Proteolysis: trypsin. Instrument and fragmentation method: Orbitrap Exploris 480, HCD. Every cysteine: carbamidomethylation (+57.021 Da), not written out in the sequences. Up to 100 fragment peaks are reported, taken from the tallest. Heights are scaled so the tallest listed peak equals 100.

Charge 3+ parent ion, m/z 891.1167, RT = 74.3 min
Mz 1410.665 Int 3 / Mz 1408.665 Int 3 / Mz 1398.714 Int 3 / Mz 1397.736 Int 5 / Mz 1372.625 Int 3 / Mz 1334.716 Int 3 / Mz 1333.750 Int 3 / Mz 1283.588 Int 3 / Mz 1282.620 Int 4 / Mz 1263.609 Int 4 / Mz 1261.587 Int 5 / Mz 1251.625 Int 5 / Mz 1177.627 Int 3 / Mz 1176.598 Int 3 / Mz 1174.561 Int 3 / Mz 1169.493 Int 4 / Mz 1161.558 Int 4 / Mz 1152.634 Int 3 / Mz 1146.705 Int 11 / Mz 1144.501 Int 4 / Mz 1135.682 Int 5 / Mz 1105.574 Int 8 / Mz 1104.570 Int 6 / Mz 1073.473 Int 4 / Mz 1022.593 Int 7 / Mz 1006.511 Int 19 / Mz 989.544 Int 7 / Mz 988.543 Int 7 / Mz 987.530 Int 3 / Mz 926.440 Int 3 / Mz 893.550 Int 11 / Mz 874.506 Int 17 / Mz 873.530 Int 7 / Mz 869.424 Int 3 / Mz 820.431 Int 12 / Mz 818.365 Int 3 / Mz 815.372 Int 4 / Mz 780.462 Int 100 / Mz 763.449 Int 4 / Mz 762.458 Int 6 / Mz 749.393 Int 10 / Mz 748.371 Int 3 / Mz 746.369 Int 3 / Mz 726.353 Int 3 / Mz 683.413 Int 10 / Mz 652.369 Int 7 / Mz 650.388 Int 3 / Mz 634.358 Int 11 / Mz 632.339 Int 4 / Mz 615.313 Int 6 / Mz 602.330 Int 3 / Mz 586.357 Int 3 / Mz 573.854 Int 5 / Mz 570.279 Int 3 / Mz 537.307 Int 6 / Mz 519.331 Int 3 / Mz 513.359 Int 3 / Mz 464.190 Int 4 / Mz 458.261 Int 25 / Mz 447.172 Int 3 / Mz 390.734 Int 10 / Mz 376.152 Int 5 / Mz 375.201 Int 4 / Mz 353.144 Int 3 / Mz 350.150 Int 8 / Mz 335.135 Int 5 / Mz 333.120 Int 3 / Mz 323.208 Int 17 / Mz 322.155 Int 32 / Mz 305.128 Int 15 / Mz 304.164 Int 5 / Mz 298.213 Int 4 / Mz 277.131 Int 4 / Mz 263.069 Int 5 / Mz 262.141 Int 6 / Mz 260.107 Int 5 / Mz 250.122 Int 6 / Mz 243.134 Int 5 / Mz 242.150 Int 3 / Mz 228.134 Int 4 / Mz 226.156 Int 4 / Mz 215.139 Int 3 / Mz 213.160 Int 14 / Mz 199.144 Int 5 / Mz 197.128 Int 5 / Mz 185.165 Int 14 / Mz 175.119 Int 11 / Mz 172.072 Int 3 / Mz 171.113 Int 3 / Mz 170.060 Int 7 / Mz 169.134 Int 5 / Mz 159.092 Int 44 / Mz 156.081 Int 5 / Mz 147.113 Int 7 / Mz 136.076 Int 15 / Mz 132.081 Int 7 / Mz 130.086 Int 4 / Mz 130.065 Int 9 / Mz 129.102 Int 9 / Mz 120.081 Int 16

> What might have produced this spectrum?
1. WYNGPTLEEALDM[Oxidation]LEIPPKPVDK: secure

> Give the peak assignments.
129.102  y1-H2O
130.086  y1-NH3
136.076  Imm-Y
147.113  y1
159.092  Imm-W
169.134  internal PV-CO
172.072  internal NG
197.128  internal PV
215.139  internal TL
226.156  internal PK
243.134  internal LE
262.141  y2
263.069  internal DM[Oxidation]
322.155  a2
323.208  internal PPK
335.135  internal YNG
350.150  b2
376.152  internal LDM[Oxidation]
390.734  y7++
447.172  b3-NH3
458.261  y4
464.190  b3
519.331  internal PPKPV
537.307  internal PKPVD
570.279  internal PTLEE
586.357  y5
634.358  internal PPKPVD
683.413  y6
762.458  y7-H2O
763.449  y7-NH3
780.462  y7
815.372  b7-NH3
893.550  y8
1022.593  y9
1073.473  b9-NH3
1104.570  y20++
1135.682  y10
1144.501  b10-NH3
1372.625  b12-NH3
1397.736  y12

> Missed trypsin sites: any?
Zero missed sites.

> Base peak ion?
The ion y7 accounts for m/z 780.462: the last 7 residues (PPKPVDK), charge 1+.